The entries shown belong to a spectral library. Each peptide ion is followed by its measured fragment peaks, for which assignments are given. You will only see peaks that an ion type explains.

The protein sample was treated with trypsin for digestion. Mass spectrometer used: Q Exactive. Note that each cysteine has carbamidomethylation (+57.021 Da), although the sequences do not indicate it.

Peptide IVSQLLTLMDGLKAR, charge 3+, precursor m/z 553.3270
175.1196 ... 15 y1+; 185.1650 ... 93 a2+; 187.1077 ... 4 internal VS; 187.1439 ... 17 internal LT-CO; 197.1282 ... 7 internal LT-H2O;
199.1806 ... 7 internal LL-CO; 213.1596 ... 29 b2+; 215.1397 ... 16 internal LT; 216.0978 ... 100 internal SQ; 227.1747 ... 7 internal LL;
246.1566 ... 8 y2+; 272.6827 ... 6 y5++; 310.2125 ... 6 internal LLT-H2O; 328.2227 ... 7 internal LLT; 329.1816 ... 48 internal SQL;
502.7754 ... 6 y9++; 544.3580 ... 62 y5+; 659.3832 ... 31 y6+; 790.4247 ... 61 y7+; 903.5080 ... 41 y8+;
1004.5602 ... 52 y9+; 1230.7241 ... 8 y11+
Posterior probability: 0.99